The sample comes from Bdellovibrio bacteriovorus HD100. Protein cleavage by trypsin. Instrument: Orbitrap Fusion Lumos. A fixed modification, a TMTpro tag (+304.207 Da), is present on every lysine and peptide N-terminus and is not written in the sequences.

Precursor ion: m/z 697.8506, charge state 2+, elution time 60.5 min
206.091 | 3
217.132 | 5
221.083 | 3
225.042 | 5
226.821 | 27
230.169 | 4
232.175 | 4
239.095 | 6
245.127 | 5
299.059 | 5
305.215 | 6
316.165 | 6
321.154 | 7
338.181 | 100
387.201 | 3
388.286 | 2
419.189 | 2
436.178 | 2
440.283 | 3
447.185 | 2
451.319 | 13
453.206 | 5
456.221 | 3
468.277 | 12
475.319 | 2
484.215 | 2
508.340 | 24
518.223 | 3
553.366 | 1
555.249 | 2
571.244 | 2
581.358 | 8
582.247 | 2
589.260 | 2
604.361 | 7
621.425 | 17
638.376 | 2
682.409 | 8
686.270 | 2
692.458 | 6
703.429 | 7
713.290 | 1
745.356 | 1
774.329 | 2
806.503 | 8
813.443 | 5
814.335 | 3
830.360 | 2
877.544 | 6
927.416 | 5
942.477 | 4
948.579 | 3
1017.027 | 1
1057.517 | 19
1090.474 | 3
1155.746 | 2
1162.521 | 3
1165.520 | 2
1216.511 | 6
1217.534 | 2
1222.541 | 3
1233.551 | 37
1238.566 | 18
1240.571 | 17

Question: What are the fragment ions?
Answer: y2 +YR = 338.181 | y3 +D = 453.206 | y4 +E = 582.247 | y5 +M = 713.290 | y6 +T = 814.335 | y7 +I = 927.416 | b1 +Y = 468.277 | b2 +I = 581.358 | b3 +T = 682.409 | b4 +M = 813.443 | b5 +E = 942.477 | b6 +D = 1057.517 | y2-NH3 = 321.154 | y3-NH3 = 436.178 | a1 = 440.283 | a2 = 553.366 | cleaved tag = 305.215

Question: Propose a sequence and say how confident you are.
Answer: YITMEDYR, 99%

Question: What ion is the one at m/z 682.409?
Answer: What appears at m/z 682.409 is b3, namely the first 3 residues (YIT), charge 1+.

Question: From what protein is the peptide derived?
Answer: UvrABC system protein C (uvrC, Q6MKS2), residues 185 to 192.

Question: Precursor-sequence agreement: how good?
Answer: Expected m/z 697.8509; deviation -0.4 ppm.

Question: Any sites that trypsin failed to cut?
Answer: Zero.